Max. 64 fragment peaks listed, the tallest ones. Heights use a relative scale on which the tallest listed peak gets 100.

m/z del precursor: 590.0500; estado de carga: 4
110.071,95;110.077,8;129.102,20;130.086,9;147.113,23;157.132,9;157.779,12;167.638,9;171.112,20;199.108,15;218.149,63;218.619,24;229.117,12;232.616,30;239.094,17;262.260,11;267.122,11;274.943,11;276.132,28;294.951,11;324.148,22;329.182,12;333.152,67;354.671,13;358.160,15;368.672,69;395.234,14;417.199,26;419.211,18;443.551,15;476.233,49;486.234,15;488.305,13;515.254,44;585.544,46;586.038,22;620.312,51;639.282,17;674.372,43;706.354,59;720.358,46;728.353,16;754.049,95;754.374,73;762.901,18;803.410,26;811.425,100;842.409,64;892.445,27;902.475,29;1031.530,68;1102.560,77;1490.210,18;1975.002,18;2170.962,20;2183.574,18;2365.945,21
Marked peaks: imm(H) = 110.071; y1-H2O = 129.102; y1-NH3 = 130.086; y1 = 147.113; a2 = 171.112; b2 = 199.108; y2 = 218.149; EV internal = 229.117; b5++ = 232.616; b6-H2O++ = 267.122; b6++ = 276.132; b7-H2O++ = 324.148; y3-H2O = 329.182; b7++ = 333.152; EVE internal = 358.160; b8++ = 368.672; b9++ = 417.199; b13+++ = 419.211; y4 = 476.233; b11-H2O++ = 515.254; precursor-H2O++++ = 585.544; y11++ = 620.312; y6 = 674.372; y13++ = 706.354; y21+++ = 720.358; b15++ = 728.353; y22+++ = 754.049; y14-NH3++ = 754.374; y14++ = 762.901; y7 = 803.410; y15++ = 811.425; b17++ = 842.409; y8 = 902.475; y9 = 1031.530; y10 = 1102.560
Putative peptide: PTGAHSNAPITAHAEVEVVEEAK
Probability: 99%
Chemical formula: C101H161N29O36 | Theoretical neutral mass: 2356.1659 Da | Mass error: +2.1 ppm | Matched intensity: 81% | Protein match: Casein kinase I isoform gamma-1 (CSNK1G1, Q9HCP0) | Protein's organism: Homo sapiens | Observed mass: 2356.171 Da

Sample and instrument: The sample was sourced from Homo sapiens. Dissociation method: HCD.